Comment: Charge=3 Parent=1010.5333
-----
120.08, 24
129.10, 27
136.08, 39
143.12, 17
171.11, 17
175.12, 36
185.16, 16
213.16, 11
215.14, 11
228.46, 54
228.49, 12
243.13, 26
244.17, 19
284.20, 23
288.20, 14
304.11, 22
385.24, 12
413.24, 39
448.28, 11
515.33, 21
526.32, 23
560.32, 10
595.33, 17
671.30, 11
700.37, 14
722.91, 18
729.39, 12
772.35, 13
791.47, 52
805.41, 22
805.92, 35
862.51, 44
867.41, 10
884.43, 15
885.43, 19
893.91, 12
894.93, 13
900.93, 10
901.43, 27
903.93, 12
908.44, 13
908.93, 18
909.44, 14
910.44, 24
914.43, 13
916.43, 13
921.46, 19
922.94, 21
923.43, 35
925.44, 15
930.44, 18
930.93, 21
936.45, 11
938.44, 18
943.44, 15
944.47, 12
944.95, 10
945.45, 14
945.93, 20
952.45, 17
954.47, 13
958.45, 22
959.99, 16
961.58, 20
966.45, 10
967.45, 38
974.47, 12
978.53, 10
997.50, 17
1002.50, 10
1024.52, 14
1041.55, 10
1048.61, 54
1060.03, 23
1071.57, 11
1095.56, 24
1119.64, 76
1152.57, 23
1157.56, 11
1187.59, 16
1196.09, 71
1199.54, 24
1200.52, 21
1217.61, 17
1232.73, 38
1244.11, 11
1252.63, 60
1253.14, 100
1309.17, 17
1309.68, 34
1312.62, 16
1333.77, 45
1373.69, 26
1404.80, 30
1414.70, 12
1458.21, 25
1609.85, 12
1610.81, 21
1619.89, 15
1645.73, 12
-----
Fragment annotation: 175.12 is y1, 288.20 is y2, 515.33 is y4, 700.37 is y11^2, 959.99 is y15^2, 1024.52 is y16^2, 1060.03 is y17^2, 1095.56 is y18^2, 1152.57 is y19^2, 1196.09 is y20^2, 1252.63 is y21^2, 1309.17 is y22^2, 1373.69 is y23^2, 171.11 is b2, 284.20 is b3, 413.24 is b4, 526.32 is b5, 1609.85 is y13-NH3, 1187.59 is y20-NH3^2, 1244.11 is y21-NH3^2, 143.12 is a2, 385.24 is a4, 136.08 is imm. Y, 1253.14 is y21^2 13C, 1309.68 is y22^2 13C
Call: GLIEIISNAAEYENIPIRHHEDNLLR 99%
PTMs: none
Molecular formula: C133H213N39O42
Bonds covered: 14 of 25
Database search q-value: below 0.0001
From protein: U5 small nuclear ribonucleoprotein 200 kDa helicase (SNRNP200, O75643)
Position in protein: 1844-1869
Species: Homo sapiens
Observed mass: 3028.578 Da
Order taken from the database: G1-L2, Y12-I15, P16-D22, N23-L24

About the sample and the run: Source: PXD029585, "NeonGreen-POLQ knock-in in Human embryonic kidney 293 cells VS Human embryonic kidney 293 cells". The sample originates from Homo sapiens. The sample: strain: HEK-293T; material: nuclear extract; extract: mNeonGreen-Trap immunoprecipitation. Protease: trypsin. Mass spectrometer: Orbitrap Exploris 480. Fragmentation method: HCD.